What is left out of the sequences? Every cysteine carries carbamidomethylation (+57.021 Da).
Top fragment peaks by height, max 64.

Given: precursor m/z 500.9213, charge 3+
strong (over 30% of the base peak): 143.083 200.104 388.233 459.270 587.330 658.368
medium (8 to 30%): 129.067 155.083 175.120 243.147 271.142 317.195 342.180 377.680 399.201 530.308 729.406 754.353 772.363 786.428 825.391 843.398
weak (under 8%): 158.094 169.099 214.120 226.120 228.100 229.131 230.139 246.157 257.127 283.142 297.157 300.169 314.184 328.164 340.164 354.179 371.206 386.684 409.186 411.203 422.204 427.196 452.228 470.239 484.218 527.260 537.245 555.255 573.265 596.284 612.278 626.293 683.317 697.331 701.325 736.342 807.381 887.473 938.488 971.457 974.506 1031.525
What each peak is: 129.067 = int AG; 143.083 = b2; 158.094 = y1-NH3; 175.120 = y1; 200.104 = b3; 214.120 = int AAA; 229.131 = y2-NH3; 230.139 = y5^2; 243.147 = a4; 246.157 = y2; 257.127 = int GAAG; 271.142 = b4; 300.169 = y3-NH3; 314.184 = a5; 317.195 = y3; 342.180 = b5; 371.206 = y4-NH3; 388.233 = y4; 399.201 = b6; 452.228 = b7-H2O; 459.270 = y5; 470.239 = b7; 527.260 = b8; 530.308 = y6; 587.330 = y7; 596.284 = b9-H2O; 658.368 = y8; 697.331 = b10-H2O; 729.406 = y9; 754.353 = b11-H2O; 772.363 = b11; 786.428 = y10; 825.391 = b12-H2O; 843.398 = b12; 887.473 = y11; 971.457 = b14; 974.506 = y12; 1031.525 = y13
ID: AAGAAGAGSTGAAGAAAAAR (confidence 99%)
PTMs: none
Molecular formula: C59H101N23O23
Calculated monoisotopic mass: 1499.7441 Da
Mass error: -1.3 ppm
Backbone bonds with an ion: 18 of 19
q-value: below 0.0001
Species: Trichoplusia ni

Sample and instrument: Source species: Trichoplusia ni. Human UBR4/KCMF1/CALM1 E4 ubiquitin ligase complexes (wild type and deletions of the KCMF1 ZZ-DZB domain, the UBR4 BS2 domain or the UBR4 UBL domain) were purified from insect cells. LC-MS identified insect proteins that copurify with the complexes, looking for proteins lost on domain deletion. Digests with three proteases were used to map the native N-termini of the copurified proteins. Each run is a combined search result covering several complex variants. Conditions of this sample: strain: High Five cells; material: purified recombinant human UBR4/KCMF1/CALM1 complex with copurified insect proteins; extract: HisTrap affinity and size-exclusion purification. Proteins were proteolysed with trypsin. Precursors were fragmented using HCD; instrument: Orbitrap Exploris 480.